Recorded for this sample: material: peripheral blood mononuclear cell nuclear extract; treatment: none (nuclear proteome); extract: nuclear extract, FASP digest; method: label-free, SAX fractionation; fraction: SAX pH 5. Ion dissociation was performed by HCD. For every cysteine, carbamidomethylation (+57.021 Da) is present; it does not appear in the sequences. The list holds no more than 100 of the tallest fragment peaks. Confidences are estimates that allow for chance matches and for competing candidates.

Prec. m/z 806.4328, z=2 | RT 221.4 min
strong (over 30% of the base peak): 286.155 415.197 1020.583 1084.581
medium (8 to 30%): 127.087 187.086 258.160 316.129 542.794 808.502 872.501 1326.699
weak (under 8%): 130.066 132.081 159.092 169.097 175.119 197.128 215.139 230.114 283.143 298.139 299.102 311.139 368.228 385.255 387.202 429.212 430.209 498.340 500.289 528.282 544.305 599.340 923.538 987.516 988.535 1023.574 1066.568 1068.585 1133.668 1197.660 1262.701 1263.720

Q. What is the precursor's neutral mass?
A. Result 1610.851 Da; calc: (m/z − 1.00728) × 2.

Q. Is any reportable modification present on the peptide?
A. Yes, report oxidation on M10.

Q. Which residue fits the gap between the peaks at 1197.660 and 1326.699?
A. Subtraction gives 129.039, which matches the residue mass of glutamate (E) (129.043).

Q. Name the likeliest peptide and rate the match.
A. VWEIPDGGLM[Oxidation]LPLR [near certain, 99%]

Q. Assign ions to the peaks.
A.
ion	m/z
y1	175.119
y3	385.255
y4	498.340
y8	872.501
y10	1084.581
y10++	542.794
y11	1197.660
y11++	599.340
y12	1326.699
b2	286.155
b3	415.197
b4	528.282
y3-NH3	368.228
y8-CH4SO	808.502
y10-CH4SO	1020.583
y10-H2O	1066.568
y11-CH4SO	1133.668
y12-CH4SO	1262.701
a2	258.160
a3	387.202
a4	500.289
WE internal	316.129
WEI internal	429.212
imm W	159.092

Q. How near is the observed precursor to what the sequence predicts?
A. Calc. m/z 806.4318, error +1.2 ppm.